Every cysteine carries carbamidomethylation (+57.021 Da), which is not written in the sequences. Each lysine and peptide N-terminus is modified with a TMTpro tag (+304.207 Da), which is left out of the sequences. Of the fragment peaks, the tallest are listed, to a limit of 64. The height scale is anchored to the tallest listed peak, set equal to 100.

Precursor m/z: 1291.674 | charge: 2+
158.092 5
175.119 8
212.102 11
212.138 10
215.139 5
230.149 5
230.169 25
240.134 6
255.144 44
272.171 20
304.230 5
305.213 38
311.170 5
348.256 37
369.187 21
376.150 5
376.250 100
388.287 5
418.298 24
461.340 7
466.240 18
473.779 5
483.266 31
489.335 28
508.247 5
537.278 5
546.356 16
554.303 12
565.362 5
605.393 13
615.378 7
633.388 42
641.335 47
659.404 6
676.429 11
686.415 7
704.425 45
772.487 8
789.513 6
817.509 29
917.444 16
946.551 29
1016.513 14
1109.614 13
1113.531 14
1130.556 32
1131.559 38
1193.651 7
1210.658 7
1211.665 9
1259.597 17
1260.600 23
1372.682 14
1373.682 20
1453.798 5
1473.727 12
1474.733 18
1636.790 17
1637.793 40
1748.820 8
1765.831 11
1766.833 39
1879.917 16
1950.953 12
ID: ALGSAIEYTIENVFESAPNPR (99%)
Mods: only the fixed ones | Molecular formula: C109[13C]7H181N27[15N]2O37 | Explained intensity: 80% | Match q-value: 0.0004 | From protein: Collagen alpha-3(VI) chain (COL6A3, P12111) | Location: 2714-2734 | Taxon: Homo sapiens
What each peak is:
158.09  y1-NH3
175.12  y1
212.10  internal PN
215.14  internal TI
255.14  y2-NH3
272.17  y2
305.21  tag ion
348.26  a1
369.19  y3-NH3
376.25  b1
461.34  a2
466.24  y4-NH3
483.27  y4
489.34  b2
537.28  y5-NH3
546.36  b3
554.30  y5
605.39  a4
615.38  b4-H2O
633.39  b4
641.34  y6
676.43  a5
686.42  b5-H2O
704.43  b5
789.51  a6
817.51  b6
917.44  y8
946.55  b7
1016.51  y9
1109.61  b8
1113.53  y10-NH3
1130.56  y10
1131.56  y10 M+1
1210.66  b9
1211.67  b9 M+1
1259.60  y11
1260.60  y11 M+1
1372.68  y12
1373.68  y12 M+1
1473.73  y13
1474.73  y13 M+1
1636.79  y14
1748.82  y15-NH3
1765.83  y15

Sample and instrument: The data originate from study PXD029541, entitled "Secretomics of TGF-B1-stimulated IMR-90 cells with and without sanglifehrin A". organism=Homo sapiens. Sample conditions: strain: IMR-90; material: lung fibroblast culture supernatant (secretome); method: TMT multiplexed, Orbitrap Fusion Lumos; extract: tryptic peptides. Enzymatic digestion was performed using trypsin.